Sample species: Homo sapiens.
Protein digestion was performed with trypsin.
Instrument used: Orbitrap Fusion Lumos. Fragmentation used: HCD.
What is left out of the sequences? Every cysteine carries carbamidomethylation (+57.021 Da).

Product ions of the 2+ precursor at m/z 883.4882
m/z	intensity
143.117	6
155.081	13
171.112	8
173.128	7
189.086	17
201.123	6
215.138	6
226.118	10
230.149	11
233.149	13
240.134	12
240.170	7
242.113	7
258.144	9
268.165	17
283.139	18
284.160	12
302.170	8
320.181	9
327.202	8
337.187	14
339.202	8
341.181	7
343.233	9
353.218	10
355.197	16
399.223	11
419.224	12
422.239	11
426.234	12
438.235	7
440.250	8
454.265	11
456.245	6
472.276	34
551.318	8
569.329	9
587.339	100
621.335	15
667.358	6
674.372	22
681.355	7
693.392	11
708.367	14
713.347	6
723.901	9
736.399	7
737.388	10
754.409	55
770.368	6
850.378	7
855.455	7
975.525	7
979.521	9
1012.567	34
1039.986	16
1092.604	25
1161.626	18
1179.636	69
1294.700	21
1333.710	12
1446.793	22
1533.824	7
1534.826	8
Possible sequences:
  TKLEPGQPQLSPGISTI - 99%
Precursor error: -0.2 ppm
Explained intensity: 80%
Bond coverage: 12 of 16
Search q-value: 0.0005
From protein: Latent-transforming growth factor beta-binding protein 1 (LTBP1, Q14766)
Species: Homo sapiens
Neutral mass: 1764.962 Da
Order not fixed by the main ion series: T1-K2, G6-Q7, P12-G13, T16-I17
Peak identities: y6 (587.339) | b11 (1179.636) | b7 (754.409) | b4 (472.276) | y10 (1012.567) | b10 (1092.604) | b14 (1446.793) | y7 (674.372) | y13 (1294.700) | int PGQ (283.139) | b11-18 (1161.626) | int PGI (268.165) | int ST (189.086) | int LSPG (355.197) | int PGQPQL (621.335) | int PG (155.081) | y2 (233.149) | b8^2 (426.234) | b13 (1333.710) | int GIS-18 (240.134) | b4-18 (454.265) | b2 (230.149) | int QP (226.118) | b7-17 (737.388) | y3 (320.181) | b3 (343.233) | b9 (979.521) | b14^2 (723.901) | b5 (569.329) | int GIS (258.144) | int GI (171.112) | int PQL (339.202) | b5-18 (551.318) | y3-18 (302.170) | b15 13C (1534.826) | b7-18 (736.399) | int SPG (242.113) | int LS-28 (173.128) | b15 (1533.824) | b13^2 (667.358) | int LS (201.123) | int GI-28 (143.117) | int PGIST (456.245) | y2-18 (215.138)